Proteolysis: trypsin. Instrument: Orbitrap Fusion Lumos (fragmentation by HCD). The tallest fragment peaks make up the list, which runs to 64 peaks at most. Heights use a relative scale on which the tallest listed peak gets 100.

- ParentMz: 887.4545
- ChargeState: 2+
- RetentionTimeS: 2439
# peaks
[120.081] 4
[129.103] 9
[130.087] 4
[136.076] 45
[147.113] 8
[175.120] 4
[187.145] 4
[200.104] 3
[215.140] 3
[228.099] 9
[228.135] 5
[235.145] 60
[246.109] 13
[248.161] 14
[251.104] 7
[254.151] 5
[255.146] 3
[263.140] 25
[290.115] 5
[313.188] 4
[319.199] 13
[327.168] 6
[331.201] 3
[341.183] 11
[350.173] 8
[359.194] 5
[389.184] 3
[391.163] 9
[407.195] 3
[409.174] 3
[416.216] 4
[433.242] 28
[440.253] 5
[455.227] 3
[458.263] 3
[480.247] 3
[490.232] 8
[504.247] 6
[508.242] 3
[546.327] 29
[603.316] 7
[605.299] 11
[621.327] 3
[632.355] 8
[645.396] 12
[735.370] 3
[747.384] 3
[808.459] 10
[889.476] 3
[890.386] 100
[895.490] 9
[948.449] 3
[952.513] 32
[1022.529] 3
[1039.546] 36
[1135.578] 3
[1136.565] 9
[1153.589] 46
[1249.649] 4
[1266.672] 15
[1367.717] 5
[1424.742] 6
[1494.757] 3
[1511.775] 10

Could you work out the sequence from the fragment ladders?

The uncharged mass of the precursor at m/z 887.4545 (2+) is 1772.894 Da.

Reading from the C-terminal end, the y series starts at water plus a proton (19.018):
y1 147.113: +128.095 = K
y2 248.161: +101.048 = T
y3 319.199: +71.038 = A
y4 433.242: +114.043 = N
y5 546.327: +113.085 = L/I
y6 645.396: +99.069 = V
y7 808.459: +163.063 = Y
y8 895.490: +87.031 = S
y9 952.513: +57.023 = G
y10 1039.546: +87.033 = S
y11 1153.589: +114.043 = N
y12 1266.672: +113.083 = L/I
y13 1367.717: +101.045 = T
y14 1424.742: +57.025 = G
y15 1511.775: +87.033 = S
Last y ion to whole peptide (MH+): 262.13 = possibly V + Y

b-ion ladder, read starting at the N-terminus, from a single proton (1.007):
b2 263.140: +262.133 = possibly V + Y
b3 350.173: +87.033 = S
b4 407.195: +57.022 = G
b5 508.242: +101.047 = T
b6 621.327: +113.085 = L/I
b7 735.370: +114.043 = N

These singly charged ions give only part of the sequence: <262.133>SGTLNSGSYVLNATK. Leu and Ile weigh the same, so both are written L.

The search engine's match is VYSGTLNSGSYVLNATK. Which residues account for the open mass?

Gap 262.133 -> VY (262.132)
Calculated mass 1772.894 Da; observed 1772.894 Da.

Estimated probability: 99%
Interpreted peaks: 129.103 y1-H2O+ | 130.087 y1-NH3+ | 136.076 imm Y | 147.113 y1+ | 187.145 internal TL-CO | 215.140 internal TL | 228.099 internal SGT-H2O | 228.135 internal LN | 235.145 a2+ | 246.109 internal SGT | 248.161 y2+ | 251.104 internal YS | 263.140 b2+ | 319.199 y3+ | 350.173 b3+ | 359.194 internal SGTL | 389.184 b4-H2O+ | 407.195 b4+ | 409.174 internal YSGT | 416.216 y4-NH3+ | 433.242 y4+ | 480.247 a5+ | 490.232 b5-H2O+ | 508.242 b5+ | 546.327 y5+ | 603.316 b6-H2O+ | 621.327 b6+ | 645.396 y6+ | 735.370 b7+ | 747.384 y15-H2O++ | 808.459 y7+ | 895.490 y8+ | 948.449 b10-H2O+ | 952.513 y9+ | 1039.546 y10+ | 1135.578 y11-H2O+ | 1136.565 y11-NH3+ | 1153.589 y11+ | 1249.649 y12-NH3+ | 1266.672 y12+ | 1367.717 y13+ | 1424.742 y14+ | 1494.757 y15-NH3+ | 1511.775 y15+